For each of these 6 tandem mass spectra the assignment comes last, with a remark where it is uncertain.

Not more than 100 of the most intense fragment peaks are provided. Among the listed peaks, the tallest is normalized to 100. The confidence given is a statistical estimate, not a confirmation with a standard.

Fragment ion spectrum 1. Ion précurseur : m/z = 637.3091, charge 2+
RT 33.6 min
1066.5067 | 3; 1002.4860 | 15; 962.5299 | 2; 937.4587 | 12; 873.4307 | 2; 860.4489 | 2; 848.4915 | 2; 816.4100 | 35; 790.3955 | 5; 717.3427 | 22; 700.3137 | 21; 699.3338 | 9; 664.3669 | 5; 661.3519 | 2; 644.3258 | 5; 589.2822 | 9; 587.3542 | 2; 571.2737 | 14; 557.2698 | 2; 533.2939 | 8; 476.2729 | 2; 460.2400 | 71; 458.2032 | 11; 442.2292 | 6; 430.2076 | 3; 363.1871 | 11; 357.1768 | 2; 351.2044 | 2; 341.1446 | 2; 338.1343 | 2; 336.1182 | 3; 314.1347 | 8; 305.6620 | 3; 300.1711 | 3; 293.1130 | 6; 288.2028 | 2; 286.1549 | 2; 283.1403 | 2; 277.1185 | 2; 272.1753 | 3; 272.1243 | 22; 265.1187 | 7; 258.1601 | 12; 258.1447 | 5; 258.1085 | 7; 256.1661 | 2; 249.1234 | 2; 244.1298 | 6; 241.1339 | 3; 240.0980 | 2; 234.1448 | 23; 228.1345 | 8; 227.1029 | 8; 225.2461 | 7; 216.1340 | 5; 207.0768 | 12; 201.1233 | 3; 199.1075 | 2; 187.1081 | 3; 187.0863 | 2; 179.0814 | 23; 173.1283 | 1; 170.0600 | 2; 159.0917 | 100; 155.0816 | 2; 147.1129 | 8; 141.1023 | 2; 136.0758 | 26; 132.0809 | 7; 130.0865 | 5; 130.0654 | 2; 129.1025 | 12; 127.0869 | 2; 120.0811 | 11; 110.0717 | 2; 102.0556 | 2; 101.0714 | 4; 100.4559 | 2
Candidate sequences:
  [Carbamyl]-DIWVQEPESK (very likely, 85%)
Theoretical neutral mass: 1272.5986 Da | Cleavages seen: 8 of 9 | From protein: Amine oxidase [flavin-containing] A (Maoa, Q64133) | Position in protein: 470-479 | Organism: Mus musculus | Order not fixed by the main ion series: D1-I2
Marked peaks:
147.1129 → y1
234.1448 → y2
363.1871 → y3
460.2400 → y4
589.2822 → y5
717.3427 → y6
816.4100 → y7
1002.4860 → y8
272.1243 → b2
458.2032 → b3
557.2698 → b4
129.1025 → y1-H2O
130.0865 → y1-NH3
216.1340 → y2-H2O
442.2292 → y4-H2O
571.2737 → y5-H2O
699.3338 → y6-H2O
700.3137 → y6-NH3
244.1298 → a2
430.2076 → a3
199.1075 → internal EP-CO
227.1029 → internal EP
228.1345 → internal VQ
240.0980 → internal QE-H2O
258.1085 → internal QE
258.1601 → internal WV-CO
272.1753 → internal IW-CO
286.1549 → internal WV
300.1711 → internal IW
314.1347 → internal PES
357.1768 → internal VQE
101.0714 → immonium Q
102.0556 → immonium E
159.0917 → immonium W

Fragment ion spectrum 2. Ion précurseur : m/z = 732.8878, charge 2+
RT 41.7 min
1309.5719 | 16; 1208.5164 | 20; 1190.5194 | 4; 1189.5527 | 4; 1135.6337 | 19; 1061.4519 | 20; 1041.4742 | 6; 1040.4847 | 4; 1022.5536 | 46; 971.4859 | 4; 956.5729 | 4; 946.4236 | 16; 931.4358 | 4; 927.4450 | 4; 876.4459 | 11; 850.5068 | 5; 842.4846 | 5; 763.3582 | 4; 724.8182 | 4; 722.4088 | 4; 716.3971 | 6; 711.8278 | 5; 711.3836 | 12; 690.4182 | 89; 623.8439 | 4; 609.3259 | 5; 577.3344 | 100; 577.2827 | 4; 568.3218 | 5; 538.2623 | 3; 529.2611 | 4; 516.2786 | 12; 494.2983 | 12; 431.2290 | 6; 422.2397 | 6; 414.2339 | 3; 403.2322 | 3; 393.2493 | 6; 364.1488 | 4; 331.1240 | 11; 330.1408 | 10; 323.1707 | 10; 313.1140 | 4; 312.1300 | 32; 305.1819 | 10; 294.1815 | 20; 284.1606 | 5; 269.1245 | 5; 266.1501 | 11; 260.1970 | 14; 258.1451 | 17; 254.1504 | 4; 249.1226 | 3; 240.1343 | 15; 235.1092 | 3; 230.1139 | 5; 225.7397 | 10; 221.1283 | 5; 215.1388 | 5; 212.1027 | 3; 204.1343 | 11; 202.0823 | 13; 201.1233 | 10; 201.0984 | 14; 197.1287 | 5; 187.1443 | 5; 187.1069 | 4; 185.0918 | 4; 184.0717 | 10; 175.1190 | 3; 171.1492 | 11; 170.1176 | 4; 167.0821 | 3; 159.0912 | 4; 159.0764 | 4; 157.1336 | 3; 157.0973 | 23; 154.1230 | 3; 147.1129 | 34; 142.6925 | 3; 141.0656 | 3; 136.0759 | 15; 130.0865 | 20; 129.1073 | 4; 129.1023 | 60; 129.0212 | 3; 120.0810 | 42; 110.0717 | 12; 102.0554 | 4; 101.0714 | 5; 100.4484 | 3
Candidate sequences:
  [Carbamyl]-GTQLGDKLDSFIK (likely, 75%)
Marked peaks:
147.1129 → y1
260.1970 → y2
494.2983 → y4
609.3259 → y5
722.4088 → y6
850.5068 → y7
1022.5536 → y9
1135.6337 → y10
568.3218 → y10++
202.0823 → b2
330.1408 → b3
971.4859 → b9
129.1023 → y1-H2O
130.0865 → y1-NH3
623.8439 → y11-NH3++
184.0717 → b2-H2O
312.1300 → b3-H2O
313.1140 → b3-NH3
414.2339 → internal LGDK
101.0714 → immonium Q
120.0810 → immonium F

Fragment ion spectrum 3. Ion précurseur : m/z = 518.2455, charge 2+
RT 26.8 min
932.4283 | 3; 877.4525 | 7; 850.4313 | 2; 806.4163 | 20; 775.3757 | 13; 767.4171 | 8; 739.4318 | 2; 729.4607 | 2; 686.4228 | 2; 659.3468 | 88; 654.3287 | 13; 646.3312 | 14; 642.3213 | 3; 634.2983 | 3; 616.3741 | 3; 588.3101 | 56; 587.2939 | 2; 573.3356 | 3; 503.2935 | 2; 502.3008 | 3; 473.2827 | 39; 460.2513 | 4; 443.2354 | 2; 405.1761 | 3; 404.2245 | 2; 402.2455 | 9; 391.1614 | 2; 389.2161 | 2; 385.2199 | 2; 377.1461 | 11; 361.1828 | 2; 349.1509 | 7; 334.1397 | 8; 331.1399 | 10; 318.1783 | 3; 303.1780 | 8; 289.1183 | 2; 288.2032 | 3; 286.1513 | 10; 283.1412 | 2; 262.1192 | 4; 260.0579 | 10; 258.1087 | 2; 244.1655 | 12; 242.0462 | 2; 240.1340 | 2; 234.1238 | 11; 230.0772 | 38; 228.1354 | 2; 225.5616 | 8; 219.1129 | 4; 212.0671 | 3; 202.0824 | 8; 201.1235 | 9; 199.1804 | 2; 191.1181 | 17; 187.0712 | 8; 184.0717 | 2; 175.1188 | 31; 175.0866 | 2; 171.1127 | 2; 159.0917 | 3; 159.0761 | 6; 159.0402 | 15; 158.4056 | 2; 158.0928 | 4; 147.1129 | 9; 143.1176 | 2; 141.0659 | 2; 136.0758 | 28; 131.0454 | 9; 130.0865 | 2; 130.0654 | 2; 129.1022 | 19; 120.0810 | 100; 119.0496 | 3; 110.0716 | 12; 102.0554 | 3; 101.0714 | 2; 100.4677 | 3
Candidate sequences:
  [Carbamyl]-DAFADAVQR (very likely, 90%)
Theoretical neutral mass: 1034.4781 Da | Cleavages seen: 8 of 8 | From protein: Far upstream element-binding protein 2 (Khsrp, Q3U0V1) | Position in protein: 73-81 | Organism: Mus musculus | Order not fixed by the main ion series: none
Marked peaks:
175.1188 → y1
303.1780 → y2
402.2455 → y3
473.2827 → y4
588.3101 → y5
659.3468 → y6
806.4163 → y7
877.4525 → y8
159.0402 → b1
230.0772 → b2
377.1461 → b3
158.0928 → y1-NH3
286.1513 → y2-NH3
385.2199 → y3-NH3
642.3213 → y6-NH3
212.0671 → b2-H2O
131.0454 → a1
202.0824 → a2
349.1509 → a3
143.1176 → internal AV-CO
159.0761 → internal AD-CO
171.1127 → internal AV
187.0712 → internal AD
191.1181 → internal AF-CO
219.1129 → internal AF
228.1354 → internal VQ
258.1087 → internal ADA
334.1397 → internal FAD
405.1761 → internal AFAD
101.0714 → immonium Q
120.0810 → immonium F

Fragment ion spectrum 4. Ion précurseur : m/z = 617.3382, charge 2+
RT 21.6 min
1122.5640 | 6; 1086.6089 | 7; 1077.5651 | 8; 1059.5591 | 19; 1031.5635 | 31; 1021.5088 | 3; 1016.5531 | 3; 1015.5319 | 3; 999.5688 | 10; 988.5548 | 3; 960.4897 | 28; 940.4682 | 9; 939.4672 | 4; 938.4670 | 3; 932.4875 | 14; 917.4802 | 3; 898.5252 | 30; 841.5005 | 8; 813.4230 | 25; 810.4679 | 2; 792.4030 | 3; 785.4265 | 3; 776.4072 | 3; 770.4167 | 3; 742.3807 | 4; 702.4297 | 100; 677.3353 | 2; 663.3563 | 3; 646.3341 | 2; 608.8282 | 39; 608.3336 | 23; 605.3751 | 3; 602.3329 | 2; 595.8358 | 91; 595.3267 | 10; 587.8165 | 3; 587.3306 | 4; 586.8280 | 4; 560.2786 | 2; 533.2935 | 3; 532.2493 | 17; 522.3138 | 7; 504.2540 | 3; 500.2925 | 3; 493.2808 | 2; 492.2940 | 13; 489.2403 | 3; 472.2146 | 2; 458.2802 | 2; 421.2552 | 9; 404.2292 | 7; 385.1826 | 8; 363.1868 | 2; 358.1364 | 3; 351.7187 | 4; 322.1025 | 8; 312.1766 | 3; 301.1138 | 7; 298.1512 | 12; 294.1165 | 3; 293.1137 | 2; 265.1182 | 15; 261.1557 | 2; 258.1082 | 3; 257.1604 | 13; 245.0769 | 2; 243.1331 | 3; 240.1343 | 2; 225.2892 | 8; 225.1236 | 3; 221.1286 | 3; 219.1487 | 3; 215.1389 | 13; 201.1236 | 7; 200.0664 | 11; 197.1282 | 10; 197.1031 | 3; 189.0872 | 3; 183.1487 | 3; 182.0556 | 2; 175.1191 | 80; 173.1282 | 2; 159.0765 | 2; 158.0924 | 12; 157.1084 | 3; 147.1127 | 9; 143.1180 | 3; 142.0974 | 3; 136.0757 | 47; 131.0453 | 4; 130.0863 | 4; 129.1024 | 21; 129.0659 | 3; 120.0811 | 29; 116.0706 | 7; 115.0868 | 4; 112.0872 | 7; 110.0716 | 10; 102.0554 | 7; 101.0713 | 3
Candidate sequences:
  [Carbamyl]-SSTGRPIAFVR (very likely, 90%)
Theoretical neutral mass: 1232.6626 Da | Cleavages seen: 8 of 10 | From protein: SRA stem-loop-interacting RNA-binding protein, mitochondrial (Slirp, Q9D8T7) | Position in protein: 14-24 | Organism: Mus musculus | Order not fixed by the main ion series: S2-T3, G4-R5
Marked peaks:
175.1191 → y1
421.2552 → y3
492.2940 → y4
605.3751 → y5
702.4297 → y6
351.7187 → y6++
458.2802 → y8++
131.0453 → b1
532.2493 → b5
742.3807 → b7
813.4230 → b8
960.4897 → b9
1059.5591 → b10
157.1084 → y1-H2O
158.0924 → y1-NH3
257.1604 → y2-NH3
404.2292 → y3-NH3
841.5005 → y7-NH3
898.5252 → y8-NH3
999.5688 → y9-NH3
500.2925 → y9-NH3++
1086.6089 → y10-NH3
200.0664 → b2-H2O
301.1138 → b3-H2O
358.1364 → b4-H2O
363.1868 → b7-NH3++
504.2540 → a5
785.4265 → a8
1031.5635 → a10
608.3336 → prec-H2O++
608.8282 → prec-NH3++
159.0765 → internal TG
189.0872 → internal ST
112.0872 → immonium R-NH3
120.0811 → immonium F

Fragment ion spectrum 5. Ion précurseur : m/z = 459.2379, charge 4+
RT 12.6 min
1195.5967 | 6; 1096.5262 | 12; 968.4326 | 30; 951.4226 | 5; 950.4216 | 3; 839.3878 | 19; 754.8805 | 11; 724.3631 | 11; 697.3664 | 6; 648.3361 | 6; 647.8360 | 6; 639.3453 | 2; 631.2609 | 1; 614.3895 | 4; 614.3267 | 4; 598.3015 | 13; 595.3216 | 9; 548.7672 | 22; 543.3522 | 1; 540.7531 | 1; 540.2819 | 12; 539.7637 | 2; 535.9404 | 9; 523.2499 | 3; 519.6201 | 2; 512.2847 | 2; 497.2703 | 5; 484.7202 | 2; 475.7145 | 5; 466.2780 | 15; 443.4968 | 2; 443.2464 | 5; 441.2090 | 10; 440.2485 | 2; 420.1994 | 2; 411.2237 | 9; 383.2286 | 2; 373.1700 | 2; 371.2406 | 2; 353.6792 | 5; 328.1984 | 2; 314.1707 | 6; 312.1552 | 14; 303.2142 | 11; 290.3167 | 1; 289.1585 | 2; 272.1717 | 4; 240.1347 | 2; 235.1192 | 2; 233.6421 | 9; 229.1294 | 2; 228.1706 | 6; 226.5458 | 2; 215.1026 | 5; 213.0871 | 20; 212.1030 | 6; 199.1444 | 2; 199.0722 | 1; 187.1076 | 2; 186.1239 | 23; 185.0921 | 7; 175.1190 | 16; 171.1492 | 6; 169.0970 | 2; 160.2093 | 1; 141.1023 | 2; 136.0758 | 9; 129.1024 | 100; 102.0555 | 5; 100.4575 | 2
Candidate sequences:
  [Carbamyl]-GKPDVVVKEDEEYKR (likely, 80%)
Marked peaks:
175.1190 → y1
303.2142 → y2
466.2780 → y3
233.6421 → y3++
595.3216 → y4
724.3631 → y5
839.3878 → y6
420.1994 → y6++
968.4326 → y7
484.7202 → y7++
1096.5262 → y8
548.7672 → y8++
1195.5967 → y9
598.3015 → y9++
647.8360 → y10++
697.3664 → y11++
754.8805 → y12++
535.9404 → y13+++
229.1294 → b2
441.2090 → b4
540.2819 → b5
639.3453 → b6
289.1585 → y4-H2O++
353.6792 → y5-H2O++
950.4216 → y7-H2O
475.7145 → y7-H2O++
539.7637 → y8-H2O++
212.1030 → b2-NH3
523.2499 → b5-NH3
512.2847 → a5
171.1492 → internal VV-CO
185.0921 → internal PD-CO
187.1076 → internal DV-CO
199.1444 → internal VV
213.0871 → internal PD
215.1026 → internal DV
228.1706 → internal VK
312.1552 → internal PDV
314.1707 → internal DVV
373.1700 → internal KED
411.2237 → internal PDVV
440.2485 → internal KPDV
102.0555 → immonium E
136.0758 → immonium Y
648.3361 → y10++ M+1

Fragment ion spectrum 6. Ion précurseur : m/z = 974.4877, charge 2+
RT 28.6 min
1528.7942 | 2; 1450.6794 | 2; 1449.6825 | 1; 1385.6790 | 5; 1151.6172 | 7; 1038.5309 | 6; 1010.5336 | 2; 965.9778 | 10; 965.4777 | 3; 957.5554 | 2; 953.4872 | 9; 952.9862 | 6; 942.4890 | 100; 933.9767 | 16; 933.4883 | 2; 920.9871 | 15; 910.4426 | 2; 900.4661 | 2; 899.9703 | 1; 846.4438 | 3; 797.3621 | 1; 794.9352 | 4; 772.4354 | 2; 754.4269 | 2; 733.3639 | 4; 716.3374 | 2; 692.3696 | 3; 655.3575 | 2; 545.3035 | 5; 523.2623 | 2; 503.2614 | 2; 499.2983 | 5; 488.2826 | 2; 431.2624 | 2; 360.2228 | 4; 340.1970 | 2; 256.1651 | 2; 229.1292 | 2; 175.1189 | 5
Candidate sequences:
  [Carbamyl]-VLSRPNAQELPSM[Oxidation]YQR (long shot, 35%)
Marked peaks:
175.1189 → y1
797.3621 → y6
910.4426 → y7
1449.6825 → y12
256.1651 → b2
499.2983 → b4
1038.5309 → b9
1151.6172 → b10
846.4438 → y7-CH4SO
1385.6790 → y12-CH4SO
716.3374 → y12-H2O++
733.3639 → b13-NH3++
1010.5336 → a9
942.4890 → prec-CH4SO++
965.4777 → prec-H2O++
965.9778 → prec-NH3++
1450.6794 → y12 M+1

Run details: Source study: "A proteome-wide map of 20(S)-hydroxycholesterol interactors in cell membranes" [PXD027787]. Sampled organism(s): Mus musculus. Biotinylated probe pulldowns from NIH3T3 cell lysates; on-bead reduction, alkylation and trypsin digestion; C18 stage-tip desalting; TMT6/TMT10 labelling or label-free; Orbitrap Eclipse with real-time search and Q Exactive HF. The sample: strain: NIH3T3; material: cell lysate; extract: biotinylated 20(S)-hydroxycholesterol probe pulldown. Protein cleavage by trypsin. MS/MS fragmentation: HCD.